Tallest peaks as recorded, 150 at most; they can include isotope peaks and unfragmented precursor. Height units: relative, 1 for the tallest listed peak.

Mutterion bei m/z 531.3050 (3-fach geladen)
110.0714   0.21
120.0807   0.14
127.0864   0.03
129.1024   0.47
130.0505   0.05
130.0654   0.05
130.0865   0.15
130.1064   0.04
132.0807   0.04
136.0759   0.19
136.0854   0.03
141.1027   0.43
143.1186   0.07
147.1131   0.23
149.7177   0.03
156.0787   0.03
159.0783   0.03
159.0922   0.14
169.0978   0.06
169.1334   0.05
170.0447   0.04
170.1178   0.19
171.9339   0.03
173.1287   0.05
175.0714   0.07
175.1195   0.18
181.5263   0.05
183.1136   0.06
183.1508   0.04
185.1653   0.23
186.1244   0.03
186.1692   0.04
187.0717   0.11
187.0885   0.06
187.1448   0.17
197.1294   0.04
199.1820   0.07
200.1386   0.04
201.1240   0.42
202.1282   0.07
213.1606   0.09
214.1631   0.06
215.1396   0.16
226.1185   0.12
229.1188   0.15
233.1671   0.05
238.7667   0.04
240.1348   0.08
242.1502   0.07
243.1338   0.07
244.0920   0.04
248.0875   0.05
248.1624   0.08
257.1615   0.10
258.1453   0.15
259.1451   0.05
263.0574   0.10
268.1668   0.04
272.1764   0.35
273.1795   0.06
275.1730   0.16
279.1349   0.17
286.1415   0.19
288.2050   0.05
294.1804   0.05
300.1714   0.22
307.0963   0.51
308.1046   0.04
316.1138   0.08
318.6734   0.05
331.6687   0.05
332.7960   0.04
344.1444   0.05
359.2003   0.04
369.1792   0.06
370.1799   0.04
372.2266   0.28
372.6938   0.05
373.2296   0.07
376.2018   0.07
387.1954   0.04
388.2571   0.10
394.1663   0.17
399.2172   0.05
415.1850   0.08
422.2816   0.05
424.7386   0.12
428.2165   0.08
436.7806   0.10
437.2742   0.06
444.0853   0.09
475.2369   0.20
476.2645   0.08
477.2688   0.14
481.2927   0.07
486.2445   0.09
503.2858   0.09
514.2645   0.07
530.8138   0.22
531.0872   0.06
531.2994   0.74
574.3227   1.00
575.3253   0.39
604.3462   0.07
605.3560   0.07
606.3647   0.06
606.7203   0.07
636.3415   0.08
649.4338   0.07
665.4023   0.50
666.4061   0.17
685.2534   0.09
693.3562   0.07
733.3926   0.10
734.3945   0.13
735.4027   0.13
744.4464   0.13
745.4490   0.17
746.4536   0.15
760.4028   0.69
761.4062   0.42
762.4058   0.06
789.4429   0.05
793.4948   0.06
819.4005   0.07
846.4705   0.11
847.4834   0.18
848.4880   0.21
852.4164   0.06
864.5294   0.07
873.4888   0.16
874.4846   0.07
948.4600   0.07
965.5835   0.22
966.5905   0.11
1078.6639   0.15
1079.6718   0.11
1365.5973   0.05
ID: VEDAVLTAKPPVPQK (0.99)
Modified residues: none
Matched intensity: 21%
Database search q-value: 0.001
Protein: Anillin (scra, Q9V4P1)
Organism: Drosophila melanogaster
Measured neutral mass: 1590.893 Da
Order not fixed by the main ion series: V1-E2, P10-V12
Peak labels: 147.1131 y1 | 275.1730 y2 | 372.2266 y3 | 665.4023 y6 | 793.4948 y7 | 864.5294 y8 | 965.5835 y9 | 1078.6639 y10 | 229.1188 b2 | 344.1444 b3 | 415.1850 b4 | 129.1024 y1-18 | 130.0865 y1-17 | 257.1615 y2-18 | 258.1453 y2-17 | 201.1240 a2 | 202.1282 a2 iso1 | 373.2296 y3 iso1 | 666.4061 y6 iso1 | 966.5905 y9 iso1 | 1079.6718 y10 iso1

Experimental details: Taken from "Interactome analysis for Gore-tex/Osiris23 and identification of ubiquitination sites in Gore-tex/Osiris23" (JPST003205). Sample source (organism): Drosophila melanogaster. Conditions of this sample: strain: Schneider 2 (S2) cells; material: cultured cells; medium: Sf-900II serum-free medium. The proteins had been digested by trypsin.